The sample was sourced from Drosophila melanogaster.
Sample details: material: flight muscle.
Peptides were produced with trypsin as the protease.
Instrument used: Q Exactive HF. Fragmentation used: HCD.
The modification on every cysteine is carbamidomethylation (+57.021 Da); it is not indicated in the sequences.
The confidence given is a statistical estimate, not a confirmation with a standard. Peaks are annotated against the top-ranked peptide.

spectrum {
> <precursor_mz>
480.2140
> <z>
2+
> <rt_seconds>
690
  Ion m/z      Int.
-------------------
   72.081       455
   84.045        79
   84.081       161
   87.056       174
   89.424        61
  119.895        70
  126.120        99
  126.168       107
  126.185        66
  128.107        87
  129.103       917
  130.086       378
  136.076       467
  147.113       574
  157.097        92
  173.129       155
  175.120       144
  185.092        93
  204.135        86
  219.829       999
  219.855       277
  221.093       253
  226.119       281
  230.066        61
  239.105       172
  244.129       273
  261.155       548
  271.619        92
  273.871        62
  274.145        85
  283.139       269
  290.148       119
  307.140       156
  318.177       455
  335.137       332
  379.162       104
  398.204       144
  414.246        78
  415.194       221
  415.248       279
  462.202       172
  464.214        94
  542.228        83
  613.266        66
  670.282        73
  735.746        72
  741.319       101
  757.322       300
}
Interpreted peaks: y7+ (757.322) | y5++ (307.140) | y1+ (175.120) | y2+ (290.148) | y7++ (379.162) | b2-H2O+ (185.092) | y4++ (271.619) | y4+ (542.228) | b7+ (670.282) | y5+ (613.266)
Putative peptide: TTSGAHDDR
Assignment confidence: highly likely
Other candidates: none close
PTMs: none
Chemical formula: C36H58N14O17
Mass error: +3.1 ppm
Backbone bonds with an ion: 5 of 8
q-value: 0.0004
Observed mass: 958.413 Da
Residues whose order the peaks leave open: S3-G4, H6-D7